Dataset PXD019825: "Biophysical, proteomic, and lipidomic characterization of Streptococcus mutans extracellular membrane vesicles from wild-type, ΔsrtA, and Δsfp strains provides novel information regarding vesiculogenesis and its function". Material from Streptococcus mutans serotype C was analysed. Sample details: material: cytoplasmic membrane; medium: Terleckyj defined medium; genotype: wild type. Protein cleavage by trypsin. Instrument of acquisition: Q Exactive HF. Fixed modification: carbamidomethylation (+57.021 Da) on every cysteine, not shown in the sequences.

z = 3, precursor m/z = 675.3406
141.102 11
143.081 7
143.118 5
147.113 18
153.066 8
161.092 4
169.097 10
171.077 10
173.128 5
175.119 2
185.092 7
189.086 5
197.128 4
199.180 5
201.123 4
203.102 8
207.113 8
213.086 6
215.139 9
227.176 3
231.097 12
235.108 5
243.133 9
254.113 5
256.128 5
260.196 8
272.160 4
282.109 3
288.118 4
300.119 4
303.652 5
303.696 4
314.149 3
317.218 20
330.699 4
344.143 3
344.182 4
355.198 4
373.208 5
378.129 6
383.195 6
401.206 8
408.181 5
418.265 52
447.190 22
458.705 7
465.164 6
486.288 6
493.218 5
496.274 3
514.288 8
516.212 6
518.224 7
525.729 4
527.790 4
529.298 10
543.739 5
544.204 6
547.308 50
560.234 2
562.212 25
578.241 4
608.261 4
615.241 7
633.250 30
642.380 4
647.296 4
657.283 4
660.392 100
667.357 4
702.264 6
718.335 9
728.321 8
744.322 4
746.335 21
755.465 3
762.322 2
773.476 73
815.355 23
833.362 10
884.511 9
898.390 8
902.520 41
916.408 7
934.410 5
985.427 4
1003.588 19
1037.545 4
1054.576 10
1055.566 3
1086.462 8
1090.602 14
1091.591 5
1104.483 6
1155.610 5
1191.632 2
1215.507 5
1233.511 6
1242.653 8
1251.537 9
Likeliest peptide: APSFDDLSTSTEILETGIK, confident
Formula: C88H142N20O34
Calculated monoisotopic mass: 2022.9997 Da
Matched intensity: 75%
Bond coverage: 15 of 18
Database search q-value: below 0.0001
Protein's organism: Streptococcus mutans
Interpreted peaks: 141.102 is a2, 147.113 is y1, 161.092 is int. ST-CO, 169.097 is b2, 171.077 is int. ST-H2O, 185.092 is int. PS, 189.086 is int. ST, 199.180 is int. IL-CO, 201.123 is y4-NH3²⁺, 203.102 is int. TE-CO, 207.113 is int. SF-CO, 213.086 is int. TE-H2O, 215.139 is int. EI-CO, 227.176 is int. IL, 231.097 is int. TE, 235.108 is int. SF, 243.133 is int. EI, 256.128 is b3, 260.196 is y2, 272.160 is int. TGI, 288.118 is int. ETG, 317.218 is y3, 330.699 is y6²⁺, 344.143 is int. DDL, 344.182 is int. TEI, 378.129 is int. FDD, 401.206 is int. LETG, 418.265 is y4, 447.190 is int. PSFD, 465.164 is int. SFDD, 518.224 is b5, 529.298 is y5-H2O, 547.308 is y5, 562.212 is int. PSFDD, 615.241 is b6-H2O, 633.250 is b6, 642.380 is y6-H2O, 660.392 is y6, 718.335 is a7, 728.321 is b7-H2O, 746.335 is b7, 755.465 is y7-H2O, 773.476 is y7, 815.355 is b8-H2O, 833.362 is b8, 884.511 is y8-H2O, 902.520 is y8, 916.408 is b9-H2O, 934.410 is b9, 1090.602 is y10, 1104.483 is b11-H2O, 1251.537 is b12